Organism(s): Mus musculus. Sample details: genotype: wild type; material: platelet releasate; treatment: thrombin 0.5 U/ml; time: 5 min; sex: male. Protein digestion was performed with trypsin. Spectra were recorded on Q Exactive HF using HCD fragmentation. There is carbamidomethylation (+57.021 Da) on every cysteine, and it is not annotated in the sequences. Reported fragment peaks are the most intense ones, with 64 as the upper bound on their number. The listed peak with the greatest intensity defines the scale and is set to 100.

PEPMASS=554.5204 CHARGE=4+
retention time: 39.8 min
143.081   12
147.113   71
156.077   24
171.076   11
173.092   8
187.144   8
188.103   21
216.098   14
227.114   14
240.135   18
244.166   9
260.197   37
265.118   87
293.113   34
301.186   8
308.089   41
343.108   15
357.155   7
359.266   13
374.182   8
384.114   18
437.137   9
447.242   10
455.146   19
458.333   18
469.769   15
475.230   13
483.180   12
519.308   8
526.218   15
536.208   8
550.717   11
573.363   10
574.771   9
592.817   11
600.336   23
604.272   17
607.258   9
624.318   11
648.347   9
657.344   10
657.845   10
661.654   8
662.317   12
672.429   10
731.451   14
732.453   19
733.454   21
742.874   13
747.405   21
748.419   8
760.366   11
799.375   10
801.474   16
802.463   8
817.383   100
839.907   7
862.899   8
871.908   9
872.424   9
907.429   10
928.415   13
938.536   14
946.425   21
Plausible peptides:
1) NTEKEEGNEM(+15.99)VHEVDVVIK, probability 99%
Mods: oxidation on M10; Calculated mass: 2214.0474 Da; Bond coverage: 15 of 18; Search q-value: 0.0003; Protein match: Coagulation factor X (F10, O88947); Residues: 289-307; Taxon: Mus musculus; Stretches of unproven order: N1-T2, G7-N8
Fragment matches: [(147.113, "y1"), (188.103, "a2"), (216.098, "b2"), (260.197, "y2"), (357.155, "b6-H2O^2"), (359.266, "y3"), (458.333, "y4"), (469.769, "y8^2"), (519.308, "y9^2"), (573.363, "y5"), (592.817, "y10^2"), (624.318, "y16^3"), (657.344, "y11^2"), (657.845, "y11^2 iso1"), (672.429, "y6"), (742.874, "y13^2"), (801.474, "y7"), (871.908, "y15^2"), (938.536, "y8")]
Probably mixed in: EACFAVEGPK/2 at m/z 554.26, with y2 244.166, y3 301.186, y6 600.336, y7 747.405, y8 907.429